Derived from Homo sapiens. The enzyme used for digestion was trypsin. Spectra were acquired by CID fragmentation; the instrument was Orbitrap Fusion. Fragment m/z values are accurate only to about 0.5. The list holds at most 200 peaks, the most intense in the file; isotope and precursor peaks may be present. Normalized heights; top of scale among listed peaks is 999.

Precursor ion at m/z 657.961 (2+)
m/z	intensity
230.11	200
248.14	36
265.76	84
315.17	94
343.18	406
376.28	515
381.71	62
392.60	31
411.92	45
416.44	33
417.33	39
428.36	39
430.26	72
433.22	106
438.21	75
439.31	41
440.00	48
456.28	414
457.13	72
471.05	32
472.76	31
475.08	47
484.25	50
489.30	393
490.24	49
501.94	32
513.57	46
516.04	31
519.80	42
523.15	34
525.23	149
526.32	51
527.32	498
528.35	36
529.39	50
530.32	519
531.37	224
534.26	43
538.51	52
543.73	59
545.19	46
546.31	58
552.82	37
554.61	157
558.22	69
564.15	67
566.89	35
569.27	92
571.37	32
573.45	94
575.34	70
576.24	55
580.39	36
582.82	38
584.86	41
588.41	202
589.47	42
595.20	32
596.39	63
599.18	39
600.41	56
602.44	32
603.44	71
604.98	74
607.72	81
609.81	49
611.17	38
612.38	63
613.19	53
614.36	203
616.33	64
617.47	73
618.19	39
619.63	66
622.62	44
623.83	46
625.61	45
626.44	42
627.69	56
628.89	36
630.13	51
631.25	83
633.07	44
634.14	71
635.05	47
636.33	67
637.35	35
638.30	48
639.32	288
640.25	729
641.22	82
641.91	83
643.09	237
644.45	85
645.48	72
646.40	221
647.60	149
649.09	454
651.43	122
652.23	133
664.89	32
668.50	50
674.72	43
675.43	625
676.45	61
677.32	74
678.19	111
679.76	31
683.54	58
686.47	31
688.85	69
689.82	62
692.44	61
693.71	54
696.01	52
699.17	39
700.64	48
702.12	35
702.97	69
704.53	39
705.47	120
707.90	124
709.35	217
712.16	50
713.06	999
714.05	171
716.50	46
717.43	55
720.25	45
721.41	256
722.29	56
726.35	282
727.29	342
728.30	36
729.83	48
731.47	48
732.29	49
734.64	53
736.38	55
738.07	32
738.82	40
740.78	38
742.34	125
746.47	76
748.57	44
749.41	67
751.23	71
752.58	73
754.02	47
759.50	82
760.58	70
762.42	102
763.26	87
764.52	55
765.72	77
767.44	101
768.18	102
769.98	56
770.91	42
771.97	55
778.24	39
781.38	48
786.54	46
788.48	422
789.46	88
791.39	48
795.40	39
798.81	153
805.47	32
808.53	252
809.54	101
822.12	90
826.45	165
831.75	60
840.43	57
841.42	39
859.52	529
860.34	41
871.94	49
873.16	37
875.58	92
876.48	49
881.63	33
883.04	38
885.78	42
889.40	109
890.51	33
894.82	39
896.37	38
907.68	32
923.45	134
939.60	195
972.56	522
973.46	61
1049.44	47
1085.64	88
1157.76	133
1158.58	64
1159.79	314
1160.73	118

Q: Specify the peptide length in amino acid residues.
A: The peptide has 8 residues.

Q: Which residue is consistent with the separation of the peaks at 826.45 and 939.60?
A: The two peaks differ by 113.15; this matches leucine or isoleucine (L/I), residue mass 113.08.

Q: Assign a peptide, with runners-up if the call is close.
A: (tmt)-LIAISVLK(tmt)
Probability correct: 99%

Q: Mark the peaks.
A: {"315.17": "a1", "343.18": "b1", "376.28": "y1", "456.28": "b2", "457.13": "b2 iso1", "489.30": "y2", "490.24": "y2 iso1", "527.32": "b3", "528.35": "b3 iso1", "588.41": "y3", "589.47": "y3 iso1", "649.09": "parent-H2O 2+", "675.43": "y4", "676.45": "y4 iso1", "709.35": "b5-H2O", "727.29": "b5", "728.30": "b5 iso1", "788.48": "y5", "789.46": "y5 iso1", "808.53": "b6-H2O", "809.54": "b6-H2O iso1", "826.45": "b6", "859.52": "y6", "860.34": "y6 iso1", "939.60": "b7", "972.56": "y7", "973.46": "y7 iso1"}